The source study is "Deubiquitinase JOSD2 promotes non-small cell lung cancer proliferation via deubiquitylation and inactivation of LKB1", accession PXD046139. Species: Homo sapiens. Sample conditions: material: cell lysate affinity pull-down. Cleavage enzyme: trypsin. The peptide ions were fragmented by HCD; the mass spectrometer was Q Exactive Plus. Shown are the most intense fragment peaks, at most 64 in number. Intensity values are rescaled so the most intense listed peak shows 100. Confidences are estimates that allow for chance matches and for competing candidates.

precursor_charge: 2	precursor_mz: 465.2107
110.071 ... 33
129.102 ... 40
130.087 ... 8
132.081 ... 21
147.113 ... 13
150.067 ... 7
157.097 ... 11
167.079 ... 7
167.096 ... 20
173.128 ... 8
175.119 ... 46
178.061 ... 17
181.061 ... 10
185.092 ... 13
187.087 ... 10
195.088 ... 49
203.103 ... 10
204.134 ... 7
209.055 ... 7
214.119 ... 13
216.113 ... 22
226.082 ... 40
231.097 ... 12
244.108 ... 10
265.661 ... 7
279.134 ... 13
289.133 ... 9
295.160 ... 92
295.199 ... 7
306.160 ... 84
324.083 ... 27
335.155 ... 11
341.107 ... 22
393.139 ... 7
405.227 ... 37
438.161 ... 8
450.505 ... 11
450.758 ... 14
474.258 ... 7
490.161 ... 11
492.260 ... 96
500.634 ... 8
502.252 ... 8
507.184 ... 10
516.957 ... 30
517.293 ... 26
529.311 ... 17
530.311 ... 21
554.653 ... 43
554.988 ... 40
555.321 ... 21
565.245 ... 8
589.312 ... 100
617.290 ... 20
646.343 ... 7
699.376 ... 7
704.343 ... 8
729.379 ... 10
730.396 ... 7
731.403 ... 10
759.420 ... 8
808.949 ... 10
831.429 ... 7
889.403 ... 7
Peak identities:
175.119  y1
306.160  y2
405.227  y3
492.260  y4
589.312  y5
295.160  y5(2+)
704.343  y6
226.082  b2
341.107  b3
438.161  b4
289.133  y2-NH3
209.055  b2-NH3
324.083  b3-NH3
507.184  b5-H2O
157.097  int(PS-CO)
185.092  int(PS)
Possible sequences: {"(pyro)-ENDPSVMR": 0.75}